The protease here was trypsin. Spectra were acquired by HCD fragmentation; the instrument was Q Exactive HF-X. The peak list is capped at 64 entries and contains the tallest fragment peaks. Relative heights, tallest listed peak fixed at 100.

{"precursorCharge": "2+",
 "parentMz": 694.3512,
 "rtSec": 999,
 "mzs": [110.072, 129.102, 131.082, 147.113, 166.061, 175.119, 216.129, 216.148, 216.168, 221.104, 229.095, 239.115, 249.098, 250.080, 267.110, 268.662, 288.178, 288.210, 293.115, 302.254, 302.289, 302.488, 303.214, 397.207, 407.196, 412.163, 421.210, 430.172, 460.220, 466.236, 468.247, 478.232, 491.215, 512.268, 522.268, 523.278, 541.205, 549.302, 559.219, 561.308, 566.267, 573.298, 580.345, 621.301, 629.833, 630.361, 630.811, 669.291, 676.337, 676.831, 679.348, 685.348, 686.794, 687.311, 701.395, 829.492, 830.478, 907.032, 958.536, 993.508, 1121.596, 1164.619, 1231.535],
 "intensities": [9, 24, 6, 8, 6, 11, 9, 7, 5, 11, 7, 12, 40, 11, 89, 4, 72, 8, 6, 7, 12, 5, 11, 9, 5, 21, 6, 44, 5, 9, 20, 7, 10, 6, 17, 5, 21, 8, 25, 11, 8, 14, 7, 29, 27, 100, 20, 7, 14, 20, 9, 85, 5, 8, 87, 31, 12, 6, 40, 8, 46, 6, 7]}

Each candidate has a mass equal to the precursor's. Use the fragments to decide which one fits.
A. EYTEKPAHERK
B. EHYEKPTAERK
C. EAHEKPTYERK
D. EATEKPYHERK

B

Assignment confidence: 0.99
Peak labels: 147.11 y1+; 303.21 y2+; 701.40 y6+; 829.49 y7+; 958.54 y8+; 1121.60 y9+; 561.31 y9++; 629.83 y10++; 267.11 b2+; 430.17 b3+; 559.22 b4+; 687.31 b5+; 621.30 b10++; 129.10 y1-H2O+; 249.10 b2-H2O+; 412.16 b3-H2O+; 541.21 b4-H2O+; 239.12 a2+; 685.35 prec-H2O++; 293.12 internal-YE; 421.21 internal-YEK; 110.07 H immonium